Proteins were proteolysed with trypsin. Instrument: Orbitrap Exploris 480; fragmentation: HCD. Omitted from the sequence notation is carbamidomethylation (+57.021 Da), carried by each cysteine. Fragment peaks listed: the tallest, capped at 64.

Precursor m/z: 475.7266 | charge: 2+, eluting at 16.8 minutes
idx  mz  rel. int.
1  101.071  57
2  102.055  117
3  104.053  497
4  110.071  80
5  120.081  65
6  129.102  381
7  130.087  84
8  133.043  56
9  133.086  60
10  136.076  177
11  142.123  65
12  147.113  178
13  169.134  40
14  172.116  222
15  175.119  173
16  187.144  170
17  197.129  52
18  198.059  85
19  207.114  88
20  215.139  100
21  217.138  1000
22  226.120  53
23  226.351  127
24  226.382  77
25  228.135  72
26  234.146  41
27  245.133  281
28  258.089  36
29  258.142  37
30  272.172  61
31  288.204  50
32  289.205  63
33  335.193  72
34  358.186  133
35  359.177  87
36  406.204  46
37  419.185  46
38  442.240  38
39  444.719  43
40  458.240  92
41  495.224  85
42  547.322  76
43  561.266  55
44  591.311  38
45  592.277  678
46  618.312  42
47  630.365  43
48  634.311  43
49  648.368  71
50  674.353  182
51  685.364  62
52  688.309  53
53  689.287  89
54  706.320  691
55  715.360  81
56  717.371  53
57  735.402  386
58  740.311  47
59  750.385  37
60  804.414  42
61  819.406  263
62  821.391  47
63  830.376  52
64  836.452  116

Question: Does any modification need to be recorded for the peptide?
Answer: No reportable modification.

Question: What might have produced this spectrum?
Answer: MLNPCSTK - 0.99

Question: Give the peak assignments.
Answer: 104.053 is imm(M); 129.102 is y1-H2O; 130.087 is y1-NH3; 133.043 is imm(C(cam)); 147.113 is y1; 217.138 is a2; 228.135 is int LN; 245.133 is b2; 258.089 is int PC; 335.193 is y3; 359.177 is b3; 495.224 is y4; 592.277 is y5; 688.309 is y6-H2O; 689.287 is y6-NH3; 706.320 is y6; 819.406 is y7

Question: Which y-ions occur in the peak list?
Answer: y1, y3, y4, y5, y6 and y7.

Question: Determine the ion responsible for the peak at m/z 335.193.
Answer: The annotation at m/z 335.193 is y3, which stands for the last 3 residues (STK), charge 1+.